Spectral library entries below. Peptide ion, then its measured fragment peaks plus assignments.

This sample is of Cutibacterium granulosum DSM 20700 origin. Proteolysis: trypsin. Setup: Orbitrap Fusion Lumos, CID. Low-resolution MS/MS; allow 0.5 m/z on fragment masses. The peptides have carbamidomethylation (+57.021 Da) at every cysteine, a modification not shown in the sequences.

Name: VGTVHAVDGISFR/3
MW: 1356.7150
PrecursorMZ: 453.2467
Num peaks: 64
136.04 58
157.07 77
171.09 52
175.12 37 y1
181.09 70
203.11 75
290.24 41 y5^2
298.18 36
309.82 44
318.83 112
322.26 107 y2
323.91 199 b7-18^2
324.99 71
326.17 38
332.88 61 b7^2
339.22 47
381.29 75
390.22 129 b8^2
409.24 999 y3
410.23 203 y3 iso1
417.05 57
422.43 36
425.29 71
441.45 309
444.25 158
444.93 90
447.33 754 precursor-18^3
448.12 47
461.48 175
466.45 106 b10-18^2
475.19 56
494.23 44 b5
501.37 63 y9^2
516.51 151
517.49 323
522.38 63 y4
536.87 37
551.11 74
565.38 86 b6
567.35 48
579.37 209 y5
586.68 36
588.72 39
590.37 85
592.45 51
597.54 216
601.31 233 y11^2
601.91 127
621.04 174 y12-18^2
621.83 41
630.01 443 y12^2
630.91 68
664.41 103 b7
665.44 35 b7 iso1
694.37 280 y6
695.33 82 y6 iso1
703.50 178
704.43 79
720.39 43
779.43 43 b8
818.55 47
836.49 137 b9
837.48 42 b9 iso1
850.52 40
Assignment confidence: confident, 99%

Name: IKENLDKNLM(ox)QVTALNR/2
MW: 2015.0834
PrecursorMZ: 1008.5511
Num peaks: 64
402.31 23 y3
473.29 25 y4
574.37 141 y5
598.35 36 b5
608.26 32
634.42 22
652.44 30 y11^2
673.52 28 y6
685.47 23 a6
696.38 32 b6-17
713.44 192 b6
730.44 36
737.53 36
763.56 28
801.57 34 y7
802.48 29
823.57 66
834.59 25
841.49 80 b7
842.51 29 b7 iso1
855.78 31
856.51 24
884.44 38
886.76 25
899.59 27
909.58 32
921.80 35
933.92 28
937.52 35 b8-18
948.62 58 y8
955.47 40 b8
959.66 32
964.63 39
965.50 31
967.98 79
972.60 50
976.81 999
977.86 30
980.58 43
981.78 25
990.72 270
991.60 61
997.77 26
999.23 98 precursor-18^2
1000.27 80
1047.56 28
1061.55 38 y9
1068.71 22 b9
1069.71 26
1111.76 70
1175.69 123 y10
1176.68 65 y10 iso1
1215.80 28 b10
1239.83 64
1286.91 27
1303.79 115 y11
1304.84 41 y11 iso1
1354.95 23
1418.86 74 y12
1419.68 44 y12 iso1
1443.04 55
1531.84 30 y13
1543.78 31 b13
1616.03 23
Assignment confidence: confident, 99%

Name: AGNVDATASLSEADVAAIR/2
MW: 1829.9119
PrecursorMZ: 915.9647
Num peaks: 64
267.09 133
288.23 138 y2
314.14 129 a4
359.22 311 y3
394.07 164
430.16 216
511.29 165 b6-17
529.35 422 y5
530.29 382
566.51 189 y11^2
601.12 139
612.37 195 b7-17
644.43 243 y6
682.32 296 b8-18
683.27 282
699.52 163
700.25 174 b8
701.28 252
715.46 402 y7
716.41 210 y7 iso1
725.12 231
769.55 196
770.54 258
773.73 124
830.36 287
844.52 373 y8
845.73 211
852.01 190 y17^2
852.61 263
853.41 225
864.49 266
865.32 235
873.36 135
881.40 135
882.53 381 b10-18
883.45 151
898.56 412
899.40 156
900.66 198
901.42 207
903.68 205
907.37 557 precursor-18^2
931.56 802 y9
932.49 771
1044.56 633 y10
1085.99 124
1095.60 219
1113.55 210
1131.65 999 y11
1132.73 518 y11 iso1
1152.91 120
1187.55 140 b13
1202.80 440 y12
1203.72 272 y12 iso1
1244.07 280
1280.41 126
1302.67 125 b14
1303.79 443 y13
1304.79 331 y13 iso1
1384.58 137 b15-17
1472.67 185 b16
1489.87 130 y15
1490.77 245
1657.78 155
Assignment confidence: confident, 99%